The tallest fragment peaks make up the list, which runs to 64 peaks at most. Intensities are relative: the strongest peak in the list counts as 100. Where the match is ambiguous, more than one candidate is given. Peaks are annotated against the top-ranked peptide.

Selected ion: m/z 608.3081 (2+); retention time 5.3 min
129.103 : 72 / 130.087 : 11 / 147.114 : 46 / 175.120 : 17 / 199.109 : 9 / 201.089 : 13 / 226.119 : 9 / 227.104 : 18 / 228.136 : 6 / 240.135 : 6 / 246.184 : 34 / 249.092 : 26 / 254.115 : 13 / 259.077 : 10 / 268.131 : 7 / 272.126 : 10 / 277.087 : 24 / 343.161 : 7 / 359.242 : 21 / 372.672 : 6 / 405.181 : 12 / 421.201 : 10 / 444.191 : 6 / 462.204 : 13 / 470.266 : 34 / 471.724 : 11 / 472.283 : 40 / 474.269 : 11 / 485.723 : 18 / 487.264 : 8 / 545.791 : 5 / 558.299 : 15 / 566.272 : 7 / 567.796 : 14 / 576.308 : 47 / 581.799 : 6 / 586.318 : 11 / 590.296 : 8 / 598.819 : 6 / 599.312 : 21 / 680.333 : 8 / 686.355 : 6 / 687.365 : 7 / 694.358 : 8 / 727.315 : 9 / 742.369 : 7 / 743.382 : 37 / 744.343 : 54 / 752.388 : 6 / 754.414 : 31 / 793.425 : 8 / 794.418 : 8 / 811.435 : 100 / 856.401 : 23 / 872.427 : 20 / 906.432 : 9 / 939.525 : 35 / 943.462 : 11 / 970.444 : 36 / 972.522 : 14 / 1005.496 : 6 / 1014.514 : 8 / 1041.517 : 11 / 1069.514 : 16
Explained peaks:
* 129.10 = y1-H2O
* 130.09 = y1-NH3
* 147.11 = y1
* 199.11 = internal PE-CO
* 226.12 = internal GPA
* 227.10 = internal PE
* 246.18 = y2
* 249.09 = a2
* 259.08 = b2-H2O
* 277.09 = b2
* 372.67 = b7^2
* 405.18 = b3
* 421.20 = b8^2
* 444.19 = b4-H2O
* 462.20 = b4
* 470.27 = y9^2
* 472.28 = y4
* 485.72 = b9^2
* 576.31 = parent-CH4SO^2
* 586.32 = y5
* 599.31 = parent-H2O^2
* 727.32 = b7-NH3
* 744.34 = b7
* 754.41 = y7
* 793.43 = y8-H2O
* 794.42 = y8-NH3
* 811.44 = y8
* 906.43 = b9-CH4SO
* 939.53 = y9
* 970.44 = b9
* 1069.51 = b10
Best match: M[Oxidation]EKGPANPEVK 99%
Modifications: oxidation on M1
Chemical formula: C51H86N14O18S
Calculated mass: 1214.5965 Da
Intensity explained: 68%
Bond coverage: 8 of 10
Protein's organism: Acididesulfobacillus acetoxydans
Neutral mass: 1214.602 Da
Order not shown by the fragments: M1-E2, P5-A6

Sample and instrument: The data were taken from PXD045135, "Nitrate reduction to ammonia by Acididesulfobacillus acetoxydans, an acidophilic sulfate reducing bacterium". Taxonomy: Acididesulfobacillus acetoxydans. Sample conditions: strain: DSM 29876; material: cells; medium: anoxic basal medium with glycerol and yeast extract; time: mid-exponential phase; treatment: sulfate as electron acceptor (20 mM sulfate). The peptides come from proteins digested with trypsin. Instrument: Orbitrap Exploris 480 (fragmentation by HCD).